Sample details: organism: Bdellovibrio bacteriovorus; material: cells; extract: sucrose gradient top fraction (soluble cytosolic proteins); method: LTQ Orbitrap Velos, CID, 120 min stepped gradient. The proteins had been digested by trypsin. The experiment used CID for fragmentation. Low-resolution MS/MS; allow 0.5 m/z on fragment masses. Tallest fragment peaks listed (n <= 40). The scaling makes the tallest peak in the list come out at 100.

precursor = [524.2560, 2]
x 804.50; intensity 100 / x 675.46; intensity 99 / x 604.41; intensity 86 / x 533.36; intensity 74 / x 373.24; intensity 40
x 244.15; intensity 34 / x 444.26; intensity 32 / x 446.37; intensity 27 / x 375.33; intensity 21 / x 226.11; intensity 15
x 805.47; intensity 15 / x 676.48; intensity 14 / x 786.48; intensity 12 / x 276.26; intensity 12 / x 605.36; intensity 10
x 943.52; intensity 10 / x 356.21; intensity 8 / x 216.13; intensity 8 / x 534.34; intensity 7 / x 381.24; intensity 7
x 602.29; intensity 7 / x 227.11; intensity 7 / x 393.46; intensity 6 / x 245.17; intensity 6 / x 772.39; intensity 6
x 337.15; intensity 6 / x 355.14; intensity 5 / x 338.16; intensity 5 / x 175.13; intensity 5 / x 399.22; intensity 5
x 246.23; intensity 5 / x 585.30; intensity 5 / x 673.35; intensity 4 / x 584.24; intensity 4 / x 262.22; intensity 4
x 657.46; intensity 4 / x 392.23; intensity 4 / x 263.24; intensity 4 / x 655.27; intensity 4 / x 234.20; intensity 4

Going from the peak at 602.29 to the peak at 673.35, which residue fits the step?
A residue mass of 71.04, that of alanine (A), matches the observed gap of 71.06.

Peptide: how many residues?
10 residues in total.

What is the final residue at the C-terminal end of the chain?
Arginine, written R.

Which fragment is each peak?
y1 +R 175.13, y2 +T 276.26, y3 +V 375.33, y4 +A 446.37, y5 +S 533.36, y6 +A 604.41, y7 +A 675.46, y8 +E 804.50, b2 +NE 244.15, b3 +E 373.24, b4 +A 444.26, b6 +AS 602.29, b7 +A 673.35, b8 +V 772.39, y7-H2O 657.46, y8-H2O 786.48, b2-H2O 226.11, b3-H2O 355.14, b3-NH3 356.21, b6-H2O 584.24, b6-NH3 585.30, b7-H2O 655.27, a2 216.13, y5 13C 534.34, y6 13C 605.36, y7 13C 676.48, y8 13C 805.47

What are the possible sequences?
NEEAASAVTR
P(correct): 99%

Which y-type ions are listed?
y1, y2, y3, y4, y5, y6, y7 and y8.